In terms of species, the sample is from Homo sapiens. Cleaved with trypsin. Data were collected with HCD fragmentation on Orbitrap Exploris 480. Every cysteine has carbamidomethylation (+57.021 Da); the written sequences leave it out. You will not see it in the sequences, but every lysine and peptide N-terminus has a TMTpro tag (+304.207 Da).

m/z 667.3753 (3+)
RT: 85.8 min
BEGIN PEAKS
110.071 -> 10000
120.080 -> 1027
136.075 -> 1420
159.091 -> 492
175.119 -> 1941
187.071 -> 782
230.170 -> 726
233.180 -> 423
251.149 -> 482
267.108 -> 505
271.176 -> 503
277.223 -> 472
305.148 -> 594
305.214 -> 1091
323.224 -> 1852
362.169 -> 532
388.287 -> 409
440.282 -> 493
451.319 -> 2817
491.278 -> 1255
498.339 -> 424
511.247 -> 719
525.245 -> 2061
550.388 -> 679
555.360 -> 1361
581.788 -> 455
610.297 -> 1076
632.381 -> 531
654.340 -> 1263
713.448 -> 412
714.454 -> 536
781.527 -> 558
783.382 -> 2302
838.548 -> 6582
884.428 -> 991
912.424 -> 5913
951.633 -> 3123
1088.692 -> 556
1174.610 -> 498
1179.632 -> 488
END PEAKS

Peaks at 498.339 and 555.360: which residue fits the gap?
The peaks are 57.021 apart, matching glycine (G) with residue mass 57.021.

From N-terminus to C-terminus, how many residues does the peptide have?
The peptide has 15 residues.

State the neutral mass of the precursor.
1999.104 Da, which is the difference m/z − 1.00728 multiplied by 3.

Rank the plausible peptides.
GEYEEHLGILGPIIR [near certain, 99%]

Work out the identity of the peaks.
175.12  y1
498.34  y4
555.36  y5
781.53  y7
838.55  y8
951.63  y9
1088.69  y10
491.28  b2
654.34  b3
783.38  b4
912.42  b5
525.25  b6++
581.79  b7++
610.30  b8++
271.18  y2-NH3
884.43  a5
251.15  internal HL
267.11  internal EH
110.07  imm H
136.08  imm Y
305.21  whole tag

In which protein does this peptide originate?
Coagulation factor V (F5, P12259), residues 1635 to 1649.

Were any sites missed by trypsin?
Zero.